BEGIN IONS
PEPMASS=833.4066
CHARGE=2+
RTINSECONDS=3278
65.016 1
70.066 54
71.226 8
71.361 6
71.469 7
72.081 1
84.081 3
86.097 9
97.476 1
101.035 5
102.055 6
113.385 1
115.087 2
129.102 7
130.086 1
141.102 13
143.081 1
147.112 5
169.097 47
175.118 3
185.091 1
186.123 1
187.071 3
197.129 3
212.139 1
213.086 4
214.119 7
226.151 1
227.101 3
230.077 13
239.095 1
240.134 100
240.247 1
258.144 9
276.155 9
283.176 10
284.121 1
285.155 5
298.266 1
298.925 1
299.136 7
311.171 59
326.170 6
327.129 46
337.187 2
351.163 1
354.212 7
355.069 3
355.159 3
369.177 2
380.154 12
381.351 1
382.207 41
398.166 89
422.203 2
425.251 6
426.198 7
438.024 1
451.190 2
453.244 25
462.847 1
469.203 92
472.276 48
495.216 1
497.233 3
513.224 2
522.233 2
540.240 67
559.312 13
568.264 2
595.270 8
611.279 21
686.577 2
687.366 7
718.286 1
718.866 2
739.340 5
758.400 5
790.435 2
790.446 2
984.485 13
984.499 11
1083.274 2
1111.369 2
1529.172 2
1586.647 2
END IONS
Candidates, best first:
  [Carbamyl]-GEPAAAAAPEAGASPVEK - 0.90
Intensity explained: 86%
Backbone bonds with an ion: 14 of 17
Protein's organism: Homo sapiens
Precursor neutral mass: 1664.799 Da
Stretches of unproven order: P9-E10, G12-A13, P15-V16
Identified fragments:
imm(P): 70.066
imm(V): 72.081
imm(K-NH3): 84.081
b1: 101.035
imm(E): 102.055
int. AA-CO: 115.087
y1-H2O: 129.102
y1-NH3: 130.086
int. PA-CO: 141.102
int. AA: 143.081
y1: 147.112
int. PA: 169.097
int. SP: 185.091
int. PV: 197.129
int. AAA: 214.119
int. EP: 227.101
b2: 230.077
int. PAA: 240.134
y2-H2O: 258.144
y2: 276.155
int. AAAA: 285.155
a3: 299.136
int. PAAA: 311.171
int. PVE: 326.170
b3: 327.129
int. PEAG: 355.159
int. EPAA: 369.177
b4-H2O: 380.154
int. PAAAA: 382.207
b4: 398.166
int. PEAGA: 426.198
b5-H2O: 451.190
int. PAAAAA: 453.244
b5: 469.203
y4: 472.276
b6-H2O: 522.233
b6: 540.240
y5: 559.312
b7: 611.279
y7: 687.366
y16^2: 718.866
y8: 758.400
y10: 984.499

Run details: Taxonomy: Homo sapiens. Protease: trypsin. Spectrometer: Q Exactive.